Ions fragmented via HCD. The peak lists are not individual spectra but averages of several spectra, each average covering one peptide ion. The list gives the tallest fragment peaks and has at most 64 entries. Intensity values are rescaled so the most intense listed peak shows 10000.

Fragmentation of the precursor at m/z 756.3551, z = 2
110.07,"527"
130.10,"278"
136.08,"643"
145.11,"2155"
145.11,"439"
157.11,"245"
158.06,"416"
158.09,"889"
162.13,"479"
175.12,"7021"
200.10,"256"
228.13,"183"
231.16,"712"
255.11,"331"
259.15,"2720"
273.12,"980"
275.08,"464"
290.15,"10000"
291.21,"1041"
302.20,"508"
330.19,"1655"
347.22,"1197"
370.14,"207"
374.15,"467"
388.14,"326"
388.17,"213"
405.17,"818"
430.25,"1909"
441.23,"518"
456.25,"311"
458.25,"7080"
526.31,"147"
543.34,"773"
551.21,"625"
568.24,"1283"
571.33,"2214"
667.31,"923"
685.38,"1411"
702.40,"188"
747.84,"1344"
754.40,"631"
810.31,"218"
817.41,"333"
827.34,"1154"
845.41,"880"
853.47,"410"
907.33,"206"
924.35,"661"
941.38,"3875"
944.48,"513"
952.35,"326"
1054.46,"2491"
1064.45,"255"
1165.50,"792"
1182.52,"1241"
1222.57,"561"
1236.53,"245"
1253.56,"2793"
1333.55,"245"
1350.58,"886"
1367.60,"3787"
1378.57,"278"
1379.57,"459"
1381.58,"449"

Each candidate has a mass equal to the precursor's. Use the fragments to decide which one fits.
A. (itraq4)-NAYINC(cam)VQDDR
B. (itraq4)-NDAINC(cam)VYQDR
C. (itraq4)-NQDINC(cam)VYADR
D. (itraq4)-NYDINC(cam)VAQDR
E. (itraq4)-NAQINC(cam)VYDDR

Best fit: E
b and y ions that find a matching peak: 8 for A, 5 for B, 5 for C, 5 for D and 18 for E.

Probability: 0.99
Fragment matches:
ion	m/z
imm(Y)	136.08
cleaved tag	145.11
y1-H2O+	157.11
y1-NH3+	158.09
y1+	175.12
int AQ	200.10
int IN	228.13
a1+	231.16
b1+	259.15
y2-NH3+	273.12
int NC(cam)	275.08
y2+	290.15
a2+	302.20
b2+	330.19
int NC(cam)V	374.15
y3-NH3+	388.14
int INC(cam)	388.17
y3+	405.17
a3+	430.25
b3-NH3+	441.23
b3+	458.25
a4+	543.34
y4-NH3+	551.21
y4+	568.24
b4+	571.33
y5+	667.31
b5+	685.38
prec-NH3++	747.84
y6-NH3+	810.31
a6+	817.41
y6+	827.34
b6+	845.41
y7-NH3+	924.35
y7+	941.38
b7+	944.48
y8+	1054.46
y9-NH3+	1165.50
y9+	1182.52
b9+	1222.57
y10-NH3+	1236.53
y10+	1253.56